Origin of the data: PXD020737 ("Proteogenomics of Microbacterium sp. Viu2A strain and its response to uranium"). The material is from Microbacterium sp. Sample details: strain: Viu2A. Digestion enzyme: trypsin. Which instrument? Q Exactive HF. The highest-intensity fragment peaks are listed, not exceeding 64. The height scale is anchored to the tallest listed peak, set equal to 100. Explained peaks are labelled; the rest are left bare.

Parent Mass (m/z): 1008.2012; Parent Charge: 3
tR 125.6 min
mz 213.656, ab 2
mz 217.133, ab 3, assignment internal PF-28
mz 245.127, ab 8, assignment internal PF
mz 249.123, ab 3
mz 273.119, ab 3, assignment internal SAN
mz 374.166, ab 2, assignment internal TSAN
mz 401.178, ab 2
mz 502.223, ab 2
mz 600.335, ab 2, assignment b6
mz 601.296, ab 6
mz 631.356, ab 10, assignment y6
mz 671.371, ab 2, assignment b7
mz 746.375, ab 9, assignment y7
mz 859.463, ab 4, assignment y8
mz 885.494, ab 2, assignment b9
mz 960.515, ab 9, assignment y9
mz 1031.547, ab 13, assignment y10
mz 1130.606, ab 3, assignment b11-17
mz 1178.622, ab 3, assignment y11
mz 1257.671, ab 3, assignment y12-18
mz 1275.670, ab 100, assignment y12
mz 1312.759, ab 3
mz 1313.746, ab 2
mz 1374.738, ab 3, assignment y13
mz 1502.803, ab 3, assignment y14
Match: ITSANLATLYVTSGGAQVPFATLDLSNAAR
Confidence: probable, 90%
Modifications: none
Molecular formula: C133H216N36O44
Precursor error: +1.5 ppm
Bonds covered: 12 of 29
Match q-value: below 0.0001
Stretches of unproven order: I1-L6, T8-L9, Y10-A16, L25-R30